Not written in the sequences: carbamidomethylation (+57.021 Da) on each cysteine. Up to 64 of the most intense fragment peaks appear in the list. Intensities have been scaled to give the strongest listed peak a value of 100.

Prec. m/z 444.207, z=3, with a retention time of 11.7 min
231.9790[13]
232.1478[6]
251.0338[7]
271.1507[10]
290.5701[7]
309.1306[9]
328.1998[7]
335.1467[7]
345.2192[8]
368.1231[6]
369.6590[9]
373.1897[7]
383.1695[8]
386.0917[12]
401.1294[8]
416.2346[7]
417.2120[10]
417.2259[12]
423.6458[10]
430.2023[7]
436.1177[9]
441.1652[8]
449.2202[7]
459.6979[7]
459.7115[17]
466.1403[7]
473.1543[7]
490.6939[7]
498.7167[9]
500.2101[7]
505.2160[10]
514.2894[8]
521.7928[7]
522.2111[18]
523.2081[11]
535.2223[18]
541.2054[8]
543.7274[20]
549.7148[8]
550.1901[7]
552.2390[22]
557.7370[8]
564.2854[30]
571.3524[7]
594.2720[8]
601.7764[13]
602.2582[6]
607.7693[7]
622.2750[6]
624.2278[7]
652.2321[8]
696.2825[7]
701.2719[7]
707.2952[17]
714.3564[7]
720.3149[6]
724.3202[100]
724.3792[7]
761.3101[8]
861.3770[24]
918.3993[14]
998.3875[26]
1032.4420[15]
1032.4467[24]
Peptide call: AGVANGHCFQNR (99%)
Modified residues: only the fixed ones
Elemental formula: C54H83N21O17S
Calculated mass: 1329.5997 Da
Cleavages seen: 8 of 11
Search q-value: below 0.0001
Taxon: Caulobacter vibrioides
Precursor neutral mass: 1329.599 Da
Residues the ladder does not order: A1-G2, Q10-R12
Explained peaks: 271.1507 -> y2-H2O; 309.1306 -> internal NGH; 417.2259 -> y3; 459.6979 -> y7 2+; 543.7274 -> y9-NH3 2+; 552.2390 -> y9 2+; 564.2854 -> y4; 601.7764 -> y10 2+; 707.2952 -> y5-NH3; 724.3202 -> y5; 861.3770 -> y6; 918.3993 -> y7; 1032.4420 -> y8

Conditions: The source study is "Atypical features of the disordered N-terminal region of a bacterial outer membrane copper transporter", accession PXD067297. The analysed material came from Caulobacter vibrioides NA1000. The proteins underwent trypsin digestion. Acquisition was done on timsTOF Pro.